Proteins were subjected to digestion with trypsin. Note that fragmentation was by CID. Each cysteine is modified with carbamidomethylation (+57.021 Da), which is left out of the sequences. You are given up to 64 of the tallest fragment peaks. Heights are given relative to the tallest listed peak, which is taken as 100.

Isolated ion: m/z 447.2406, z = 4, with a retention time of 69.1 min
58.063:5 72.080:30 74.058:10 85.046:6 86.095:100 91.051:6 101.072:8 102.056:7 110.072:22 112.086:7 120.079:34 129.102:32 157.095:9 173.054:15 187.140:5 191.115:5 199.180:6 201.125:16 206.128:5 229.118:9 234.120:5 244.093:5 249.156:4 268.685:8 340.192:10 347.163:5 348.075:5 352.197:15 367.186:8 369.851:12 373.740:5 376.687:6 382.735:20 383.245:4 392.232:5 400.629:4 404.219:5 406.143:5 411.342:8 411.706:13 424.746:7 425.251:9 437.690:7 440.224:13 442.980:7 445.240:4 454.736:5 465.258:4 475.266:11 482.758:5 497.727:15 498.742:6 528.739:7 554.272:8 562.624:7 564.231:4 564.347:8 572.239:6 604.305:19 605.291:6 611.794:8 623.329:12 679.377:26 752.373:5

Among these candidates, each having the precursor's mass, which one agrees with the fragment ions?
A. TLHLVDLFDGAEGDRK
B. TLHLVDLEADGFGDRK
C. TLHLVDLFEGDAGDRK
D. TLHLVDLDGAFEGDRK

It is D, TLHLVDLDGAFEGDRK.

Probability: 90%
Peak identities:
mz,ion
475.266,y4
604.305,y5
411.706,y7²⁺
440.224,y8²⁺
497.727,y9²⁺
554.272,y10²⁺
369.851,y10³⁺
611.794,y11²⁺
352.197,b3
564.347,b5
679.377,b6
340.192,b6²⁺
482.758,b9²⁺
129.102,y1-H2O
367.186,y6-H2O²⁺
445.240,b8-H2O²⁺
442.980,p-NH3⁴⁺
173.054,internal DG
201.125,internal DL-CO
229.118,internal DL
244.093,internal DGA
72.080,imm V
86.095,imm L/I
102.056,imm E
110.072,imm H
112.086,imm R-NH3
120.079,imm F